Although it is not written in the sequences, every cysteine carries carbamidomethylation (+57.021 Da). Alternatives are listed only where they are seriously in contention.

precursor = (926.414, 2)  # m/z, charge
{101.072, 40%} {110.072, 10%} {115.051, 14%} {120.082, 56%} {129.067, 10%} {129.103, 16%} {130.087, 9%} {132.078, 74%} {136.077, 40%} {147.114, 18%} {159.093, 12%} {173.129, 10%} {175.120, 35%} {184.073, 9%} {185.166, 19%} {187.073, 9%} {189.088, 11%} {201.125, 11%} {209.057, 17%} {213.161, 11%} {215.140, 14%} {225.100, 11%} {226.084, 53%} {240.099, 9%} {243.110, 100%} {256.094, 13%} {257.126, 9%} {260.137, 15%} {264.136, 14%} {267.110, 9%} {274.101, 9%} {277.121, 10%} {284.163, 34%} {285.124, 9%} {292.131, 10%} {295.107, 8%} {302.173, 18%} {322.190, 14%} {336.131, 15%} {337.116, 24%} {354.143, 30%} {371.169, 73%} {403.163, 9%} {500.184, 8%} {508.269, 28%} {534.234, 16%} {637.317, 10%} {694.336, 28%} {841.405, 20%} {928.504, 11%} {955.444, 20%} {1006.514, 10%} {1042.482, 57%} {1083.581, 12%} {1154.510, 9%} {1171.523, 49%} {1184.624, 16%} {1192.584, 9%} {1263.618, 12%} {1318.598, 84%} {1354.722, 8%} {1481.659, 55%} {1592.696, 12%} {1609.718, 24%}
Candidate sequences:
  NQQYFESNFGEWFR: 99%
Modified residues: none | Matched intensity: 64% | Cleavages seen: 12 of 13 | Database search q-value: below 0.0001 | Measured neutral mass: 1850.813 Da | Order taken from the database: N1-Q2
Fragment assignments:
175.120  y1
322.190  y2
508.269  y3
637.317  y4
694.336  y5
841.405  y6
955.444  y7
1042.482  y8
1171.523  y9
1318.598  y10
1481.659  y11
1609.718  y12
243.110  b2
371.169  b3
534.234  b4
1592.696  y12-NH3
225.100  b2-H2O
226.084  b2-NH3
354.143  b3-NH3
187.073  internal-GE
257.126  internal-QQ
264.136  internal-QY-CO
277.121  internal-FE
292.131  internal-QY
101.072  Q immonium
120.082  F immonium
136.077  Y immonium
159.093  W immonium

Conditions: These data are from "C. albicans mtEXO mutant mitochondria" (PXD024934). The sample was prepared from Candida albicans. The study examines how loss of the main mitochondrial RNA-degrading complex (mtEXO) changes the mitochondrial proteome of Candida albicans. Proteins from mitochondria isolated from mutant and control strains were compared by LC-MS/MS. Conditions of this sample: material: isolated mitochondria; extract: FASP trypsin digest. Protein digestion was performed with trypsin. Fragmentation: HCD; instrument: LTQ Orbitrap Elite.